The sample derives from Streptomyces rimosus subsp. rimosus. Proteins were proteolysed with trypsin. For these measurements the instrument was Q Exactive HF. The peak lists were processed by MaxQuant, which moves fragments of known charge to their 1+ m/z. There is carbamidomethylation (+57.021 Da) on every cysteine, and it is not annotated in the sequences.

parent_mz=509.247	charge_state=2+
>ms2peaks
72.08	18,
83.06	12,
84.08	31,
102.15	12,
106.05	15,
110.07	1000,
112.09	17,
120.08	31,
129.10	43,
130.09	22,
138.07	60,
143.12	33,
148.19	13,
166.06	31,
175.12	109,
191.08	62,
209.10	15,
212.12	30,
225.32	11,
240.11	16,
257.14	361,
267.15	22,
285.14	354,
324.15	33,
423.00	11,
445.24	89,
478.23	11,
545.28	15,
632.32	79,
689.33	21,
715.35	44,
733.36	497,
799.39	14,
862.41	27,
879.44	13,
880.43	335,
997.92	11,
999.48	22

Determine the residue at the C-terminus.
Arginine, i.e. R.

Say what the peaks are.
  175.12 y1
  545.28 y5
  632.32 y6
  733.36 y7
  880.43 y8
  285.14 b2
  715.35 y7-H2O
  862.41 y8-H2O
  257.14 a2
  110.07 H immonium
  112.09 R-NH3 immonium
  120.08 F immonium

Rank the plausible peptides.
  HFTSANNAR: near certain, 99%

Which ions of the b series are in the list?
b2.

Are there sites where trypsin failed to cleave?
It has none.

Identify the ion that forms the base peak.
The peak at m/z 110.07 is assigned to H immonium, which represents the immonium ion of histidine.